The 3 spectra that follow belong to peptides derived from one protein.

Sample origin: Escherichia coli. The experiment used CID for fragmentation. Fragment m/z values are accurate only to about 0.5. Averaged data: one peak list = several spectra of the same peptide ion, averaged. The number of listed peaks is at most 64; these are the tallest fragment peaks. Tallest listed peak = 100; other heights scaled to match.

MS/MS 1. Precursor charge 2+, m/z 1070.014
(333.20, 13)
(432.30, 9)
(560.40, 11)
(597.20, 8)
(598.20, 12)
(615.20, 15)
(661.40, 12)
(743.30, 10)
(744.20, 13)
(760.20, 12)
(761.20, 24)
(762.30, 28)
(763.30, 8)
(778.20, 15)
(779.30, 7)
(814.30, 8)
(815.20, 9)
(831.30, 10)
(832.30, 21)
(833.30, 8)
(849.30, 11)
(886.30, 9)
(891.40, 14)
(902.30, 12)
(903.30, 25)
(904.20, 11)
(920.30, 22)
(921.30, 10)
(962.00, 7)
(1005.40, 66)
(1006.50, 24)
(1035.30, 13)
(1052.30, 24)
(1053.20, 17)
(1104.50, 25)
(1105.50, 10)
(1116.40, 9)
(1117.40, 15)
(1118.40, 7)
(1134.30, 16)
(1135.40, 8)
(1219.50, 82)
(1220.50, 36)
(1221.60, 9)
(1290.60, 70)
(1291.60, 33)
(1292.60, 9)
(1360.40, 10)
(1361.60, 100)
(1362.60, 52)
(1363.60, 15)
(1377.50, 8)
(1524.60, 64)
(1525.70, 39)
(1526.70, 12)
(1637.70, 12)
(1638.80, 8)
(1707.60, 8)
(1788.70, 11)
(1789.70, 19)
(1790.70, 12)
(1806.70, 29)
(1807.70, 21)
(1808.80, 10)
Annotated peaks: [(333.20, "y(3) +SVK"), (432.30, "y(4) +V"), (661.40, "y(7) +TGA"), (762.30, "y(8) +T"), (891.40, "y(9) +E"), (1005.40, "y(10) +N"), (1104.50, "y(11) +V"), (1219.50, "y(12) +D"), (1290.60, "y(13) +A"), (1361.60, "y(14) +A"), (1524.60, "y(15) +Y"), (1637.70, "y(16) +L"), (1808.80, "y(18) +GN"), (962.00, "y(19)²⁺ +N"), (615.20, "b(6)"), (778.20, "b(7) +Y"), (849.30, "b(8) +A"), (920.30, "b(9) +A"), (1035.30, "b(10) +D"), (1134.30, "b(11) +V"), (1377.50, "b(13) +NE"), (1707.60, "b(17)"), (1806.70, "b(18) +V"), (597.20, "b(6)-H2O"), (598.20, "b(6)-NH3"), (760.20, "b(7)-H2O"), (761.20, "b(7)-NH3"), (831.30, "b(8)-H2O"), (832.30, "b(8)-NH3"), (902.30, "b(9)-H2O"), (903.30, "b(9)-NH3"), (1116.40, "b(11)-H2O"), (1117.40, "b(11)-NH3"), (1360.40, "b(13)-NH3"), (1788.70, "b(18)-H2O"), (1789.70, "b(18)-NH3"), (763.30, "y(8) 13C"), (779.30, "b(7) 13C"), (833.30, "b(8)-NH3 13C"), (904.20, "b(9)-NH3 13C"), (921.30, "b(9) 13C"), (1006.50, "y(10) 13C"), (1105.50, "y(11) 13C"), (1118.40, "b(11)-NH3 13C"), (1135.40, "b(11) 13C"), (1220.50, "y(12) 13C"), (1291.60, "y(13) 13C"), (1362.60, "y(14) 13C"), (1525.70, "y(15) 13C"), (1638.80, "y(16) 13C"), (1790.70, "b(18)-NH3 13C"), (1807.70, "b(18) 13C")]
Ranked matches: {"DTNGNLYAADVNETTGAVSVK": "99%"}

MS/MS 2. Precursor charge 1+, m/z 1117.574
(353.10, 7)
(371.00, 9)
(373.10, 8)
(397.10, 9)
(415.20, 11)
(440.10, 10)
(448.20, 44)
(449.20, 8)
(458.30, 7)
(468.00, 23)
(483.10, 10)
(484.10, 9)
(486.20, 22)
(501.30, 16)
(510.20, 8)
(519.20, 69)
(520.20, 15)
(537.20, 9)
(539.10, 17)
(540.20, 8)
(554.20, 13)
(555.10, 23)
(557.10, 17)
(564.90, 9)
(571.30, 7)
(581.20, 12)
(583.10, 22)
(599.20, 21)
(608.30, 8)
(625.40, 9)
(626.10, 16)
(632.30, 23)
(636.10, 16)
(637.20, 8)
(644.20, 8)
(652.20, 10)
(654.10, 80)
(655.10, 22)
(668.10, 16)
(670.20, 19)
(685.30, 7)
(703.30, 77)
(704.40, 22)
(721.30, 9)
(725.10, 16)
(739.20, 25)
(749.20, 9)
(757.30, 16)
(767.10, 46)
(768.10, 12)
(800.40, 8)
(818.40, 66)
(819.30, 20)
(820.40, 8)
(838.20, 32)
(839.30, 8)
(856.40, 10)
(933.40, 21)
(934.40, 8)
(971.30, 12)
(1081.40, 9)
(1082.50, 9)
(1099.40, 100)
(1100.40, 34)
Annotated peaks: [(448.20, "y(4)"), (519.20, "y(5) +A"), (632.30, "y(6) +I"), (703.30, "y(7) +A"), (818.40, "y(8) +D"), (933.40, "y(9) +D"), (415.20, "b(4)"), (486.20, "b(5) +A"), (599.20, "b(6) +I"), (670.20, "b(7) +A"), (757.30, "b(8) +S"), (856.40, "b(9) +V"), (501.30, "y(5)-H2O"), (581.20, "b(6)-H2O"), (652.20, "b(7)-H2O"), (571.30, "a(6)"), (1099.40, "precursor-H2O"), (449.20, "y(4) 13C"), (520.20, "y(5) 13C"), (704.40, "y(7) 13C"), (819.30, "y(8) 13C"), (934.40, "y(9) 13C")]
Ranked matches: {"ALDDAIASVDK": "99%"}

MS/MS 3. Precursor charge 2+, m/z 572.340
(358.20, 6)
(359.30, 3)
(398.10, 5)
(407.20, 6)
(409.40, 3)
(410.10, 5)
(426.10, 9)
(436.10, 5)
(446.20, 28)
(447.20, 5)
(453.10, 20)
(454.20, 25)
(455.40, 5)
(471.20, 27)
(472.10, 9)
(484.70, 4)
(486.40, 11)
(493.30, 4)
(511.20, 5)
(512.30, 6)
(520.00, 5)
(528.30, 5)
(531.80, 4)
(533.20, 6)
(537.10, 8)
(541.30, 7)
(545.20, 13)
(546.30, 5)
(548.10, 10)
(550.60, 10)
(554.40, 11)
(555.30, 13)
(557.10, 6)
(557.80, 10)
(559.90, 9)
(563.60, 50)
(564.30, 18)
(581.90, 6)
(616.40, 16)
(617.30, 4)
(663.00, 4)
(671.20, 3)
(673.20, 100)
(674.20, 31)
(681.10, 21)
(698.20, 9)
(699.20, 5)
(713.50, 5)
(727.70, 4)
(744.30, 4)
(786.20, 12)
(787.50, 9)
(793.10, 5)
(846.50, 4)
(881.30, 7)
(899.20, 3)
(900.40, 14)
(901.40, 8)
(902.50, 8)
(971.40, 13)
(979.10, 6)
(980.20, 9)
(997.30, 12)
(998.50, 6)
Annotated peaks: [(446.20, "y(4)"), (545.20, "y(5) +V"), (616.40, "y(6) +A"), (673.20, "y(7) +G"), (786.20, "y(8) +L"), (900.40, "y(9) +N"), (971.40, "y(10) +A"), (486.40, "y(10)²⁺"), (358.20, "b(4)"), (471.20, "b(5) +L"), (698.20, "b(8) +GAV"), (997.30, "b(11) +SLV"), (453.10, "b(5)-H2O"), (454.20, "b(5)-NH3"), (511.20, "b(6)-NH3"), (681.10, "b(8)-NH3"), (881.30, "b(10)-NH3"), (563.60, "precursor-H2O²⁺"), (447.20, "y(4) 13C"), (455.40, "b(5)-NH3 13C"), (472.10, "b(5) 13C"), (546.30, "y(5) 13C"), (617.30, "y(6) 13C"), (674.20, "y(7) 13C"), (699.20, "b(8) 13C"), (901.40, "y(9) 13C")]
Ranked matches: {"ATANLGAVSLVK": "99%"}

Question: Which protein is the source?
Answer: Flagellin (fliC, P04949).

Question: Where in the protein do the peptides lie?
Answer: ATANLGAVSLVK (295-306), DTNGNLYAADVNETTGAVSVK (322-342), ALDDAIASVDK (413-423).

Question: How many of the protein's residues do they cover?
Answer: They cover 9% of the protein, 44 of its 498 residues.